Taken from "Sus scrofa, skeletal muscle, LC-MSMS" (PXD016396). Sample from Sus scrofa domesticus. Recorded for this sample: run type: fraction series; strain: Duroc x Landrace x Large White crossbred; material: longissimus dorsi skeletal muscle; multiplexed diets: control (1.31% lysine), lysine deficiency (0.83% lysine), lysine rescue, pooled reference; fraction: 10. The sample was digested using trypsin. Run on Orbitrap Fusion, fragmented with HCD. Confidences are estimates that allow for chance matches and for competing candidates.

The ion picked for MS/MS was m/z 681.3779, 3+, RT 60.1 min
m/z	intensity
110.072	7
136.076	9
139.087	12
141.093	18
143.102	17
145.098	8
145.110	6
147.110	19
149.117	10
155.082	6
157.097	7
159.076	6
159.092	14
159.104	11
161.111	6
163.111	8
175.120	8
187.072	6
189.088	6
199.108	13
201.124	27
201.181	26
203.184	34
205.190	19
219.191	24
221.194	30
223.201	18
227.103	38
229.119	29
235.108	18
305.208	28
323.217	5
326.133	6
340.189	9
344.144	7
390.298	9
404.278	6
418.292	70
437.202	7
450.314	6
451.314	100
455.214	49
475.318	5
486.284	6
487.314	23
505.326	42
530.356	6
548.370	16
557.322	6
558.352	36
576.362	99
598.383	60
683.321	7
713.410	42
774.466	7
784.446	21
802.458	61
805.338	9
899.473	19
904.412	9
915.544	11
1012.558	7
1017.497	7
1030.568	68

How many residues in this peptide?
13 residues in total.

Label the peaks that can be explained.
- internal-SA, 159.076
- internal-DA, 187.072
- internal-PE-CO, 199.108
- internal-LD-CO, 201.124
- internal-PE, 227.103
- internal-LD, 229.119
- internal-DID, 344.144
- a1, 390.298
- b1, 418.292
- y1, 451.314
- internal-PELD, 455.214
- b2-H2O, 487.314
- b2, 505.326
- a3, 548.370
- b3-H2O, 558.352
- b3, 576.362
- y2, 598.383
- internal-PELDID, 683.321
- y3, 713.410
- a5, 774.466
- y4, 784.446
- b5, 802.458
- y5, 899.473
- b6, 915.544
- y6, 1012.558
- b7, 1030.568

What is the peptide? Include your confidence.
(itraq8)-LSAPELDIDAN(deam)FK(itraq8) (99%)

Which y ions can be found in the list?
y1, y2, y3, y4, y5 and y6.

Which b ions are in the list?
b1, b2, b3, b5, b6 and b7.